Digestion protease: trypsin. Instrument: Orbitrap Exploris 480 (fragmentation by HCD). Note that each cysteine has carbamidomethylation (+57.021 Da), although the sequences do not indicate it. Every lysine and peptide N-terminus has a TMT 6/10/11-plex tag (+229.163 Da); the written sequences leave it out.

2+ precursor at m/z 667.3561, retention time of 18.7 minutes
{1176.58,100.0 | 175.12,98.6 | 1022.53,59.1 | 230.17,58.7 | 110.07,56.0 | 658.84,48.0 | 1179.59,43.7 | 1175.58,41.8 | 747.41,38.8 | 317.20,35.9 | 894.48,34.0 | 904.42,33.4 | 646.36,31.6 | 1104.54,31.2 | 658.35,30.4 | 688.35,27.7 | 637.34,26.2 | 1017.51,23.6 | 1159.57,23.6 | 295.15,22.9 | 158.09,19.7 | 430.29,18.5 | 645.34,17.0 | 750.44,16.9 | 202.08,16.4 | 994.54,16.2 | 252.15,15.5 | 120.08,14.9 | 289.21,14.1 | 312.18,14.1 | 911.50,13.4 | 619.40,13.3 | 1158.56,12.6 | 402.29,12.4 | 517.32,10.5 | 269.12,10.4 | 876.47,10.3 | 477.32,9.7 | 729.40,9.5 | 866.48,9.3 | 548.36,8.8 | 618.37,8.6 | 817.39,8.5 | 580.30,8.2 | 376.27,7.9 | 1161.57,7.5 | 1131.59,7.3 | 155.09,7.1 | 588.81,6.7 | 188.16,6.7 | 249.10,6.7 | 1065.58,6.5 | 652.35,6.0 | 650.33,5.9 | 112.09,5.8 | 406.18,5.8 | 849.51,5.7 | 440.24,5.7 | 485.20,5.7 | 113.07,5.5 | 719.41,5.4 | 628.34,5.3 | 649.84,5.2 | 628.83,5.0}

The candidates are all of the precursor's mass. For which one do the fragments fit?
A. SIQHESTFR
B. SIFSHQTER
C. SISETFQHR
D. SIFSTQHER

SISETFQHR, listed as C. Matching the b and y ions to the spectrum gives 6 for A, 6 for B, 15 for C and 6 for D.

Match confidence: 99%
Fragment annotation: immonium H 110.07, immonium R-NH3 112.09, immonium F 120.08, y_1-NH3 158.09, y_1 175.12, whole tag 230.17, a_1 289.21, y_2-NH3 295.15, y_2 312.18, b_1 317.20, a_2 402.29, b_2 430.29, y_3 440.24, b_3 517.32, b_8^2 580.30, a_4 618.37, b_4-H2O 628.34, b_4 646.36, precursor-H2O^2 658.35, precursor-NH3^2 658.84, y_5 688.35, a_5 719.41, b_5-H2O 729.40, b_5 747.41, y_6 817.39, a_6 866.48, b_6-H2O 876.47, b_6 894.48, y_7 904.42, a_7 994.54, y_8 1017.51, b_7 1022.53